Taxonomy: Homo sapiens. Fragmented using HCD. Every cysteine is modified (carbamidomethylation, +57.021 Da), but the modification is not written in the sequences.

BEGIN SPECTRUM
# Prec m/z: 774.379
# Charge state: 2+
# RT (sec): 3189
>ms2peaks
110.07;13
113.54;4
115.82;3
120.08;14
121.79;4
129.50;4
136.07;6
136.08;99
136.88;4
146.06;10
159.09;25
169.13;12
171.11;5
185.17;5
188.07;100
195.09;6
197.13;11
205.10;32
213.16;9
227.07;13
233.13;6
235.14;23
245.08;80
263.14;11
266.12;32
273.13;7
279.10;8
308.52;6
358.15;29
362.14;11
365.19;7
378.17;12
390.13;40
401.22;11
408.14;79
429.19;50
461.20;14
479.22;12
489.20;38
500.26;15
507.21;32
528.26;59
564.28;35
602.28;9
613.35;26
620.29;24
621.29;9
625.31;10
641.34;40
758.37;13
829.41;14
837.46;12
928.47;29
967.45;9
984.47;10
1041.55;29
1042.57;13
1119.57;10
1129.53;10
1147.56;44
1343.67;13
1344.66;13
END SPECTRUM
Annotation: y1 (205.10); y3 (401.22); y4 (564.28); y6 (758.37); y7 (829.41); y8 (928.47); y9 (1041.55); b2 (245.08); b3 (408.14); b4 (507.21); b5 (620.29); b9 (984.47); b10 (1147.56); b12 (1343.67); b2-H2O (227.07); b3-H2O (390.13); b4-H2O (489.20); b5-H2O (602.28); b10-H2O (1129.53); a4 (479.22); internal-PV-CO (169.13); internal-VA (171.11); internal-VL-CO (185.17); internal-GH (195.09); internal-PV (197.13); internal-VL (213.16); internal-YV-CO (235.14); internal-YV (263.14); internal-AGH (266.12); internal-DY (279.10); internal-GHY (358.15); internal-VAGH (365.19); internal-DYV (378.17); internal-AGHY (429.19); immonium H (110.07); immonium Y (136.08); immonium W (159.09)
Hits:
1. EDYVLVAGHYPVW - 99%
Mods: none
Molecular formula: C75H102N16O20
Explained intensity: 69%
From protein: Tartrate-resistant acid phosphatase type 5 (ACP5, P13686)
Location: 197-209
Taxon: Homo sapiens
Precursor neutral mass: 1546.743 Da